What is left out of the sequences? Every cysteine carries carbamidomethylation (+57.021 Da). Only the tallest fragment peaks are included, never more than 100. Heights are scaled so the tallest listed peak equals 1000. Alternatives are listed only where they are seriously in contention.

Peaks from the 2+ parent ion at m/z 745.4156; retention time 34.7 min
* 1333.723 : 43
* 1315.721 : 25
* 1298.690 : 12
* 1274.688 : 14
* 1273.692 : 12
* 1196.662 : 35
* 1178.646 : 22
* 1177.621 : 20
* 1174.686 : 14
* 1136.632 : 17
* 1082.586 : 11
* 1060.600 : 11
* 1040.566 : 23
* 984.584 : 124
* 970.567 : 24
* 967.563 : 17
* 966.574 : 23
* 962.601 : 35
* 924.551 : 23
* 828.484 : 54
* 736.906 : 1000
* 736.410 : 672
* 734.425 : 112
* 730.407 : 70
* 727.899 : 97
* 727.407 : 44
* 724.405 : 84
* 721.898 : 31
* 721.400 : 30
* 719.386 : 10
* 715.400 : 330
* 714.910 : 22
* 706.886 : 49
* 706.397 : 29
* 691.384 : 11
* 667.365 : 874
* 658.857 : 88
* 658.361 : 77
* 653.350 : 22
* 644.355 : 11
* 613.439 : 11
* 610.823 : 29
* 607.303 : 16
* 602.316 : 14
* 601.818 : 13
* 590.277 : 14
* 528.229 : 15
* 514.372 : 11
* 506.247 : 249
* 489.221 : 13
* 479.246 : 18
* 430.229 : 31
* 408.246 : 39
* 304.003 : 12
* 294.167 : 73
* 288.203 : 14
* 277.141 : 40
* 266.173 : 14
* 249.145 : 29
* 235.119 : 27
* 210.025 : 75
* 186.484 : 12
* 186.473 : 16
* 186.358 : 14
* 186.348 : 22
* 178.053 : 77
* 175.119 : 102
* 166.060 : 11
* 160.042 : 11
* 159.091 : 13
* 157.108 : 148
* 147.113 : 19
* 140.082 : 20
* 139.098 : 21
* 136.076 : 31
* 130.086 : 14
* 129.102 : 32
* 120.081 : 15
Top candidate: RHPDYSVVLLLR with a sodium ion in place of a proton (+21.982 Da) (unlocalised) [highly likely, 90%]
Source protein: Albumin (ALB, P02768); Taxon: Homo sapiens; Observed mass: 1488.817 Da
Peaks accounted for: 736.91 [precursor-NH3++]; 667.37 [y11++]; 736.41 [precursor-H2O++]; 157.11 [y1-H2O]; 175.12 [y1]; 658.86 [y11-NH3++]; 658.36 [b11++]; 294.17 [b2]; 1333.72 [y11]; 277.14 [b2-NH3]; 1196.66 [y10]; 962.60 [y8]; 136.08 [immonium Y]; 235.12 [int. HP]; 1315.72 [b11]; 1178.65 [y10-H2O]; 528.23 [b4]; 288.20 [y2]; 266.17 [a2]; 602.32 [b10++ M+1]; 601.82 [b10++]; 1298.69 [b11-NH3]; 613.44 [y5]; 1082.59 [y9-NH3]; 514.37 [y4]

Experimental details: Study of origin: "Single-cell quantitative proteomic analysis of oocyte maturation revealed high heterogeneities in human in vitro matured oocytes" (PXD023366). Biological source: Homo sapiens. Sample conditions: material: oocyte (single cell); time: metaphase II; treatment: in vitro maturation. The proteins were cleaved with trypsin. Spectra were recorded on Q Exactive HF using HCD fragmentation.